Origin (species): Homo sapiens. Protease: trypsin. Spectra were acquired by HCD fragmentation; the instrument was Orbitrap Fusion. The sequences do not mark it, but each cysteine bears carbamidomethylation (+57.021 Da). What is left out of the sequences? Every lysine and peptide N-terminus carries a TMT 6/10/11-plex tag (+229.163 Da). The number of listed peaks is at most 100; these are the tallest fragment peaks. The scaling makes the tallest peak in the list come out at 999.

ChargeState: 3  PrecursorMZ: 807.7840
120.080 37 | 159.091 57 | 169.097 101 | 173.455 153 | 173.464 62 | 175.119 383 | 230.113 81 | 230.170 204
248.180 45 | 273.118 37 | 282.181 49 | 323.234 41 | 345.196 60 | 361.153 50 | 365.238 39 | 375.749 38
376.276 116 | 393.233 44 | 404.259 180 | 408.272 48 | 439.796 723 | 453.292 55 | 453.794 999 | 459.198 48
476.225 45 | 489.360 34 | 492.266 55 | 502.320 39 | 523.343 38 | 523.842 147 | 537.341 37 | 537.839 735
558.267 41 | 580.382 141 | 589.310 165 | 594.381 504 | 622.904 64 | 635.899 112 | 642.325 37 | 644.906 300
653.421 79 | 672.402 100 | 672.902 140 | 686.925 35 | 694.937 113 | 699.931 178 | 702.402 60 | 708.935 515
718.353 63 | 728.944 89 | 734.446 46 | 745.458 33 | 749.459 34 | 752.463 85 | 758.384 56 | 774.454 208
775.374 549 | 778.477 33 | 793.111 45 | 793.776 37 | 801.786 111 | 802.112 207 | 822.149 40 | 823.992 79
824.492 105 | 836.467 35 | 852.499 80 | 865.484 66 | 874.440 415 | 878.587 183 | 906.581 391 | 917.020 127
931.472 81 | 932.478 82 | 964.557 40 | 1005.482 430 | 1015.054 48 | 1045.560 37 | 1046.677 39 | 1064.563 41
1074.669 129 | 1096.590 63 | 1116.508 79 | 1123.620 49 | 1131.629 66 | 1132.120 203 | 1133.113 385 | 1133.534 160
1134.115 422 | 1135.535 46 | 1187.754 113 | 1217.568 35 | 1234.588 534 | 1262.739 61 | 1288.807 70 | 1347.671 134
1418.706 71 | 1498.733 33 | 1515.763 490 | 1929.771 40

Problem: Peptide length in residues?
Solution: Length: 17 residues.

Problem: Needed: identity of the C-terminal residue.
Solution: The residue is arginine (R).

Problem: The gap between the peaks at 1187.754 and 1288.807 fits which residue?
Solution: The gap equals 101.053 and corresponds to threonine (T), which has a residue mass of 101.048.

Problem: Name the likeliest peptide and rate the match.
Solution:
- YKGVPAITQMVGELWDR	near certain

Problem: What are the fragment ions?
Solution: 175.119 (y1) | 476.225 (y3) | 589.310 (y4) | 718.353 (y5) | 775.374 (y6) | 874.440 (y7) | 1005.482 (y8) | 1133.534 (y9) | 1234.588 (y10) | 1347.671 (y11) | 1418.706 (y12) | 1515.763 (y13) | 758.384 (y13++) | 1015.054 (y16++) | 393.233 (b1) | 375.749 (b2++) | 404.259 (b3++) | 906.581 (b4) | 453.794 (b4++) | 502.320 (b5++) | 1074.669 (b6) | 537.839 (b6++) | 1187.754 (b7) | 594.381 (b7++) | 1288.807 (b8) | 644.906 (b8++) | 708.935 (b9++) | 774.454 (b10++) | 823.992 (b11++) | 852.499 (b12++) | 917.020 (b13++) | 273.118 (y2-NH3) | 459.198 (y3-NH3) | 1116.508 (y9-NH3) | 558.267 (y9-H2O++) | 1217.568 (y10-NH3) | 1498.733 (y13-NH3) | 635.899 (b8-H2O++) | 699.931 (b9-H2O++) | 964.557 (b14-H2O++) | 365.238 (a1) | 878.587 (a4) | 1046.677 (a6) | 801.786 (p-H2O+++) | 802.112 (p-NH3+++) | 169.097 (int PA) | 230.113 (int TQ) | 282.181 (int PAI) | 361.153 (int TQM) | 642.325 (int PAITQM) | 159.091 (W immonium) | 230.170 (whole tag) | 824.492 (b11++ iso1)

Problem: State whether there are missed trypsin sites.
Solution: Cleavage was missed after K2, for a total of 1.

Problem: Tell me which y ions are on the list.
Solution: y1, y3, y4, y5, y6, y7, y8, y9, y10, y11, y12, y13 and y16.

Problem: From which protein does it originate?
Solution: Protein SPMIP7 (SPMIP7, A4D263), residues 281 to 297.

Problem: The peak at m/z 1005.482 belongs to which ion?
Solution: You are looking at y8 at m/z 1005.482, which corresponds to the last 8 residues (MVGELWDR), charge 1+.